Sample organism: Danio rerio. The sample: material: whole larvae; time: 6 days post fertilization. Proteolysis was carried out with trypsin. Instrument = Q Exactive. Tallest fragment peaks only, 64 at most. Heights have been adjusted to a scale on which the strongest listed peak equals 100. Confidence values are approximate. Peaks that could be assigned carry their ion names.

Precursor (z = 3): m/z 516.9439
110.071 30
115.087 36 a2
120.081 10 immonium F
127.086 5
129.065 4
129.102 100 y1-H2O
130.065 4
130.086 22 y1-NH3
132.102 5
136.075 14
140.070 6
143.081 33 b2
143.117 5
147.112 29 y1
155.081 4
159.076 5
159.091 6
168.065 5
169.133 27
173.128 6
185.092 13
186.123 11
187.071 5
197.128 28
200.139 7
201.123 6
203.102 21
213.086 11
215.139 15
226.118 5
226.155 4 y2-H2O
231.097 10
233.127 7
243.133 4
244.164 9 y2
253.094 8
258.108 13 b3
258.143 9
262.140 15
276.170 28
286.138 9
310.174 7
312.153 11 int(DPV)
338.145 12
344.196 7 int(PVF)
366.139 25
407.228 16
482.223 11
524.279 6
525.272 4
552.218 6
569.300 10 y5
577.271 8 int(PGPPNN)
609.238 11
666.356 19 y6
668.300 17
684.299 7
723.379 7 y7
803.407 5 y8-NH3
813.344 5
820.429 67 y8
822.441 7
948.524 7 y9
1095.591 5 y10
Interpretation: AADPVFKPGPPNNPK 99%
Formula: C71H109N19O20
Monoisotopic mass: 1547.8096 Da
Mass error: +0.2 ppm
Matched intensity: 46%
Bond coverage: 10 of 14
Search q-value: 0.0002
From protein: Titin isoform X1 (ttn.2, A0AC58GHF7)
Protein positions: 21530-21544
Organism: Danio rerio
Neutral mass: 1547.810 Da
Order not shown by the fragments: P4-V5, P11-N13